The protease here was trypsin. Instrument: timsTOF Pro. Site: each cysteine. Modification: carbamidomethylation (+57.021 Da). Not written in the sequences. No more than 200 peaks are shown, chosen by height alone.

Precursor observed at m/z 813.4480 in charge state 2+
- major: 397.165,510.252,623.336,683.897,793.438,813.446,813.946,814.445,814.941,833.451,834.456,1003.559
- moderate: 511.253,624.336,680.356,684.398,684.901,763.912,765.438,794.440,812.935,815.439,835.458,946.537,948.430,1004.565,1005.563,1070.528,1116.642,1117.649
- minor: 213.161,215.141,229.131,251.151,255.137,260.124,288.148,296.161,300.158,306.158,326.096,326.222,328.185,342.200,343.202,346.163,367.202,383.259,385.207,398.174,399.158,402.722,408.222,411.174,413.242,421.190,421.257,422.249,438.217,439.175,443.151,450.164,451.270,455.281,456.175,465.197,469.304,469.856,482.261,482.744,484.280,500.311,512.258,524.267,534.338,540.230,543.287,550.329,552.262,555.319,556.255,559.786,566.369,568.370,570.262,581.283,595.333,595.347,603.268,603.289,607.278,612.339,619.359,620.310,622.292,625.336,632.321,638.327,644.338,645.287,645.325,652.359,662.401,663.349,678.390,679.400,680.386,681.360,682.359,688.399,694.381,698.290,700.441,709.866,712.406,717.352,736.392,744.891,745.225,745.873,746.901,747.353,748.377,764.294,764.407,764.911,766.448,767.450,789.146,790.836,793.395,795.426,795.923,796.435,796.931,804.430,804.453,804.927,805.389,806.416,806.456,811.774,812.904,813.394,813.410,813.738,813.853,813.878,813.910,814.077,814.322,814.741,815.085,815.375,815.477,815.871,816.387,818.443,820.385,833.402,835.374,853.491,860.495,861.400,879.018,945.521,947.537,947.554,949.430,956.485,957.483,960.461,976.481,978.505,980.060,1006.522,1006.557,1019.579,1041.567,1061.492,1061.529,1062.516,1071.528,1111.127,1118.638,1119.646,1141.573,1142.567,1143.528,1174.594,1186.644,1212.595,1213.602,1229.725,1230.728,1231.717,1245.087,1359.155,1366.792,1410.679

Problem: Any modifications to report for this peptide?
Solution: Nope.

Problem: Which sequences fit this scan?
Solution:
* VCHLLGIPVTDFVR - 99%

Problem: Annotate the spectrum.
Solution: 251.151 [int HL] | 397.165 [b(3)] | 408.222 [y(7)-H2O^2] | 421.257 [y(3)] | 510.252 [b(4)] | 511.253 [b(4) 13C] | 512.258 [b(4) 13C2] | 524.267 [int CHLL] | 620.310 [y(5)-NH3] | 623.336 [b(5)] | 624.336 [b(5) 13C] | 625.336 [b(5) 13C2] | 652.359 [a(6)] | 680.356 [b(6)] | 681.360 [b(6) 13C] | 682.359 [b(6) 13C2] | 683.897 [y(12)^2] | 684.398 [y(12)^2 13C] | 684.901 [y(12)^2 13C2] | 763.912 [y(13)^2] | 764.407 [y(13)^2 13C] | 764.911 [y(13)^2 13C2] | 793.438 [b(7)] | 794.440 [b(7) 13C] | 813.446 [p^2] | 833.451 [y(7)] | 834.456 [y(7) 13C] | 835.458 [y(7) 13C2] | 946.537 [y(8)] | 947.537 [y(8) 13C] | 1003.559 [y(9)] | 1004.565 [y(9) 13C] | 1005.563 [y(9) 13C2] | 1116.642 [y(10)] | 1117.649 [y(10) 13C] | 1229.725 [y(11)] | 1230.728 [y(11) 13C] | 1366.792 [y(12)]

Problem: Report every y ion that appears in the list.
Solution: y3, y7, y8, y9, y10, y11, y12 and y13.

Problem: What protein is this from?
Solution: Myosin motor domain-containing protein (XAT740_LOCUS52677, A0A816DTQ1, Adineta ricciae), residues 154 to 167 (other genes whose proteins hold it: 4).

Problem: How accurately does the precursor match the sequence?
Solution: Expected m/z 813.4452; deviation +3.4 ppm.

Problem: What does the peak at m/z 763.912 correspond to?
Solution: The peak at m/z 763.912 is the ion y(13)^2, which here means the last 13 residues (CHLLGIPVTDFVR), charge 2+.